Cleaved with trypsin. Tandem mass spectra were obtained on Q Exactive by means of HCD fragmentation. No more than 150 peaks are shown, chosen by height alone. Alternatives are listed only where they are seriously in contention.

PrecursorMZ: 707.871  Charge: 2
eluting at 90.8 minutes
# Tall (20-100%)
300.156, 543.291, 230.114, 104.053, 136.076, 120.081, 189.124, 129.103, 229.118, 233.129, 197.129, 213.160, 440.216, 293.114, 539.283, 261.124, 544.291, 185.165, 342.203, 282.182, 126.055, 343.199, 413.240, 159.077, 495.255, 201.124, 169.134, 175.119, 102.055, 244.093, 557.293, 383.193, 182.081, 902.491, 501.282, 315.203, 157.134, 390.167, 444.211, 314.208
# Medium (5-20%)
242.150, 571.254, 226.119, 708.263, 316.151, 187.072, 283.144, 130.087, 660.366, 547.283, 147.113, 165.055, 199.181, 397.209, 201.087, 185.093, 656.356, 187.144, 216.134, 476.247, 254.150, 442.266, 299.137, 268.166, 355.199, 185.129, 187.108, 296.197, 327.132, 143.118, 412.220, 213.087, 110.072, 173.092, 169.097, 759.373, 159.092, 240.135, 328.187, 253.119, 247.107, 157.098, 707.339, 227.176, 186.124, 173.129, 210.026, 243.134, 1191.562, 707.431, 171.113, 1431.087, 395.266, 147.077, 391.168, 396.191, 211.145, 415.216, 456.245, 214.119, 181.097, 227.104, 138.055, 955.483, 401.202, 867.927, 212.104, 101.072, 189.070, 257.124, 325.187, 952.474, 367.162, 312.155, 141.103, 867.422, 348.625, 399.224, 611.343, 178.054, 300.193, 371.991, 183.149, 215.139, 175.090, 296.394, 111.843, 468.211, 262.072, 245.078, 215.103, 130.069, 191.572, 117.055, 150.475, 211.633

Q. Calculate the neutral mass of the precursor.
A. Computed: 1413.727 Da. Method: (m/z − 1.00728) × 2.

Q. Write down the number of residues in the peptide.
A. Residue count: 15.

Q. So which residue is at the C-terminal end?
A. Residue: glycine (G).

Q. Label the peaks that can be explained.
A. Imm-E (102.06), Imm-M (104.05), b2 (159.08), y2-H2O (171.11), y2 (189.12), b3-H2O (212.10), b3 (230.11), a4 (315.20), b4-H2O (325.19), b4 (343.20), b5 (442.27), b6-H2O (539.28), b6 (557.29), b7 (656.36), y8 (759.37)

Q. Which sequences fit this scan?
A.
- TGAIVDVPVGEGMLG - near certain

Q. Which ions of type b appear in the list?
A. b2, b3, b4, b5, b6 and b7.

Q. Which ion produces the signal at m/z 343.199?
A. Assignment for m/z 343.199: b4, i.e. the first 4 residues (TGAI), charge 1+.